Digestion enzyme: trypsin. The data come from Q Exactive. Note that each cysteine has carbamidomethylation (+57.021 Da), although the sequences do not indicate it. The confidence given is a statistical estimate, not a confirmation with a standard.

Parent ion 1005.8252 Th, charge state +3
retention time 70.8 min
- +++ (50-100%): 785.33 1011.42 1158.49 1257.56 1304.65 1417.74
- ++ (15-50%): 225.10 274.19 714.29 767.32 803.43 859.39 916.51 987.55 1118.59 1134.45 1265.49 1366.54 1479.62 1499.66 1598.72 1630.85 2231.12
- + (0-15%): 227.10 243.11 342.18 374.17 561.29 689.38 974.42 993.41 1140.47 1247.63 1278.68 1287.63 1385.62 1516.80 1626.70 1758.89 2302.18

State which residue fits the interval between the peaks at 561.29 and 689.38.
The observed gap, 128.09, agrees with the residue mass of lysine (K), 128.09.

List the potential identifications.
HSAMTADAPEFVQNVLGEMALNKGDELK (confidence 0.99)

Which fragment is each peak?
[(561.29, "y5"), (689.38, "y6"), (803.43, "y7"), (916.51, "y8"), (987.55, "y9"), (1118.59, "y10"), (1247.63, "y11"), (1304.65, "y12"), (1417.74, "y13"), (1516.80, "y14"), (1630.85, "y15"), (2302.18, "y21"), (225.10, "b2"), (714.29, "b7"), (785.33, "b8"), (1011.42, "b10"), (1158.49, "b11"), (1257.56, "b12"), (1385.62, "b13"), (1499.66, "b14"), (1598.72, "b15"), (1287.63, "y12-NH3"), (767.32, "b8-H2O"), (993.41, "b10-H2O"), (1140.47, "b11-H2O"), (227.10, "internal PE"), (243.11, "internal QN"), (342.18, "internal VQN"), (374.17, "internal PEF")]
Probable second peptide in the scan: ALEAFLTMCDSYGYDVR [z=2] - y2 274.19, y7 859.39, y8 974.42, y9 1134.45, y10 1265.49, y11 1366.54, y12 1479.62, y13 1626.70